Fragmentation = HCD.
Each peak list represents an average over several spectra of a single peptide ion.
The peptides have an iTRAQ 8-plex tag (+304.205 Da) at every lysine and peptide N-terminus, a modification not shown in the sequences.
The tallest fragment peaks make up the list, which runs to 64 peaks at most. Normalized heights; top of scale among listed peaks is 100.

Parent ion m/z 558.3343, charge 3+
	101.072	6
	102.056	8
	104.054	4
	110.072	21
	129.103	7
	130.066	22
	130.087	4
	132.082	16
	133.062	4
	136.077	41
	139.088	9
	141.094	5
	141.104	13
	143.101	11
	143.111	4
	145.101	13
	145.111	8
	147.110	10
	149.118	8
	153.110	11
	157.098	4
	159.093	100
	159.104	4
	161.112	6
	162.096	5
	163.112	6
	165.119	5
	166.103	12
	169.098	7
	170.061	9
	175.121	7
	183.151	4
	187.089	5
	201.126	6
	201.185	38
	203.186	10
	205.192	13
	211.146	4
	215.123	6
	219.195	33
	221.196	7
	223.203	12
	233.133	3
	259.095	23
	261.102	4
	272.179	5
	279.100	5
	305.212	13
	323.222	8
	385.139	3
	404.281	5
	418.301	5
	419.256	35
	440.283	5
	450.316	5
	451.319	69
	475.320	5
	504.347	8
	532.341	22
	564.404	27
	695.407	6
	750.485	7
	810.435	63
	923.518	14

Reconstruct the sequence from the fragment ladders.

The precursor's neutral mass is 1671.981 Da, given m/z 558.3343 and charge 3+.

Start at 19.018 (water plus a proton) and follow the y series from the C-terminus:
y1 451.319: +432.301 = K(+304.21)
y2 564.404: +113.085 = L/I
y3 750.485: +186.081 = W
From the final y ion to the whole peptide (MH+): 922.50 = a gap (residues unknown)

b ladder, read from the N-terminal end, beginning with a proton (1.007):
b1 419.256: +418.249 = N with the terminal +304.21
b2 532.341: +113.085 = L/I
b3 695.407: +163.066 = Y
b4 810.435: +115.028 = D
b5 923.518: +113.083 = L/I
Subtract the last b ion from the whole peptide (MH+, less water): 731.46 = a gap (residues unknown)

It matches NLYDIWLK, which is 1671.981 Da by calculation. The ladders do not distinguish L from I.

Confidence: 99%
Peak identities: 136.077 is imm Y; 159.093 is imm W; 279.100 is YD internal; 305.212 is whole tag; 419.256 is b1; 451.319 is y1; 504.347 is a2; 532.341 is b2; 564.404 is y2; 695.407 is b3; 750.485 is y3; 810.435 is b4; 923.518 is b5